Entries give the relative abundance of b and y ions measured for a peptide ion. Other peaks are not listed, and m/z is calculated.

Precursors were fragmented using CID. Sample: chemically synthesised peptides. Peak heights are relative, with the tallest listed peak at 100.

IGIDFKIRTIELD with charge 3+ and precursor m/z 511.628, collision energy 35
171.113 3 b2
247.129 9 y2
284.197 1 b3
376.171 4 y3
399.224 18 b4
430.248 9 y7²⁺
472.290 4 b8²⁺
489.255 3 y4
494.295 7 y8²⁺
546.292 3 b5
567.830 26 y9²⁺
579.356 10 b10²⁺
590.303 3 y5
625.343 10 y10²⁺
643.877 69 b11²⁺
674.387 4 b6
681.885 25 y11²⁺
700.419 100 b12²⁺
710.396 53 y12²⁺

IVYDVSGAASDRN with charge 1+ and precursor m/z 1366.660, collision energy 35
562.258 2 y5
690.317 2 y7
777.349 5 y8
805.409 2 b8
876.417 100 y9
991.444 5 y10
1154.507 3 y11
1234.606 25 b12
1253.576 5 y12

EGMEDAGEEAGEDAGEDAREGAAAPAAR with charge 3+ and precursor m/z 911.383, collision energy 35
414.246 3 y4
447.154 2 b4
485.283 5 y5
520.783 17 y11²⁺
556.320 5 y6
562.181 2 b5
578.297 7 y12²⁺
627.357 1 y7
633.218 3 b6
642.818 3 y13²⁺
671.329 20 y14²⁺
684.379 5 y8
690.240 2 b7
706.847 29 y15²⁺
764.361 32 y16²⁺
813.421 3 y9
819.283 6 b8
828.882 11 y17²⁺
857.393 89 y18²⁺
892.912 55 y19²⁺
948.325 20 b9
957.433 59 y20²⁺
960.363 2 b19²⁺
1019.362 6 b10
1021.954 22 y21²⁺
1024.885 2 b20²⁺
1040.560 4 y11
1050.465 100 y22²⁺
1053.396 1 b21²⁺
1076.384 2 b11
1085.983 49 y23²⁺
1088.914 2 b22²⁺
1124.433 2 b23²⁺
1143.497 41 y24²⁺
1159.951 1 b24²⁺
1205.426 2 b12
1208.478 15 b25²⁺
1320.453 2 b13
1391.490 2 b14
1692.581 1 b17

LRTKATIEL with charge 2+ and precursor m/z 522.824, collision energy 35
261.145 13 y2
270.192 8 b2
285.690 2 b5²⁺
336.214 3 b6²⁺
337.708 1 y6²⁺
371.240 8 b3
374.229 8 y3
388.232 2 y7²⁺
392.756 21 b7²⁺
457.277 100 b8²⁺
466.282 69 y8²⁺
475.276 4 y4
499.335 40 b4
546.313 1 y5
570.372 17 b5
671.420 16 b6
674.408 2 y6
775.456 5 y7
784.504 74 b7
913.547 6 b8

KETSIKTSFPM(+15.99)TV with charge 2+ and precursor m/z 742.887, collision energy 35
258.145 5 b2
359.193 4 b3
366.169 2 y3
446.225 7 b4
463.222 64 y4
463.736 14 y8²⁺
559.309 23 b5
560.306 5 b10²⁺
610.291 18 y5
614.318 4 y11²⁺
633.824 18 b11²⁺
678.839 7 y12²⁺
684.347 23 b12²⁺
687.404 27 b6
697.323 9 y6
788.451 7 b7
798.370 9 y7
875.483 14 b8
926.465 34 y8
1022.552 100 b9
1039.549 7 y9
1119.604 5 b10
1126.581 9 y10
1227.629 21 y11
1356.672 18 y12

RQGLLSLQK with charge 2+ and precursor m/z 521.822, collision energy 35
147.113 1 y1
275.171 12 y2
285.167 3 b2
328.198 3 b6²⁺
342.188 10 b3
384.740 9 b7²⁺
388.255 11 y3
443.771 6 y8²⁺
448.769 3 b8²⁺
455.272 17 b4
475.287 23 y4
568.357 45 b5
588.372 7 y5
655.389 52 b6
701.456 19 y6
758.477 4 y7
768.473 100 b7
886.536 5 y8
896.531 98 b8

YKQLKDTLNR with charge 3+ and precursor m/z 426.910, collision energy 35
175.119 9 y1
201.627 2 y3²⁺
252.150 2 y4²⁺
289.162 18 y2
292.166 31 b2
331.205 24 b5²⁺
373.711 16 y6²⁺
388.719 38 b6²⁺
402.246 44 y3
420.224 7 b3
430.253 4 y7²⁺
439.243 7 b7²⁺
494.283 100 y8²⁺
495.785 11 b8²⁺
503.294 62 y4
533.308 20 b4
552.806 4 b9²⁺
558.330 53 y9²⁺
618.321 76 y5
661.403 7 b5
746.416 11 y6
859.500 2 y7

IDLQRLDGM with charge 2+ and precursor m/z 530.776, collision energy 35
150.058 2 y1
207.080 35 y2
229.118 45 b2
296.150 4 y5²⁺
313.685 4 b5²⁺
322.107 16 y3
342.202 20 b3
360.179 2 y6²⁺
416.721 87 y7²⁺
427.740 31 b7²⁺
435.191 15 y4
456.251 25 b8²⁺
470.261 16 b4
474.234 7 y8²⁺
591.292 55 y5
626.362 36 b5
719.350 60 y6
739.446 58 b6
832.435 100 y7
854.473 75 b7
911.495 27 b8
947.461 29 y8

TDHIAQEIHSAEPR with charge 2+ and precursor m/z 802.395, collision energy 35
272.172 26 y2
354.141 16 b3
401.214 5 y3
467.225 16 b4
472.251 7 y4
523.257 1 b9²⁺
538.262 11 b5
559.283 36 y5
569.286 2 y10²⁺
602.291 3 b11²⁺
625.828 5 y11²⁺
666.321 20 b6
694.357 100 y12²⁺
696.342 41 y6
715.339 2 b13²⁺
751.871 5 y13²⁺
795.363 12 b7
809.426 17 y7
908.447 25 b8
938.469 25 y8
1045.506 26 b9
1066.528 31 y9
1132.538 8 b10
1137.565 81 y10
1203.575 8 b11
1250.649 13 y11
1332.618 50 b12

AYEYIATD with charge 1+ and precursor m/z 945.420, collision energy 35
364.150 5 b3
419.214 5 y4
527.214 19 b4
582.277 12 y5
640.298 70 b5
711.320 100 y6
812.383 99 b7
874.383 2 y7

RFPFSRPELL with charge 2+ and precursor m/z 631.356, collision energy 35
245.186 9 y2
304.177 11 b2
314.195 5 y5²⁺
357.711 5 y6²⁺
396.219 20 b6²⁺
401.230 4 b3
431.245 3 y7²⁺
444.746 7 b7²⁺
471.281 15 y4
479.771 3 y8²⁺
509.267 100 b8²⁺
548.298 15 b4
553.306 8 y9²⁺
565.809 73 b9²⁺
635.330 5 b5
714.414 7 y6
791.431 15 b6
861.483 5 y7
888.484 3 b7
958.536 45 y8
1017.526 3 b8
1105.604 32 y9
1130.611 3 b9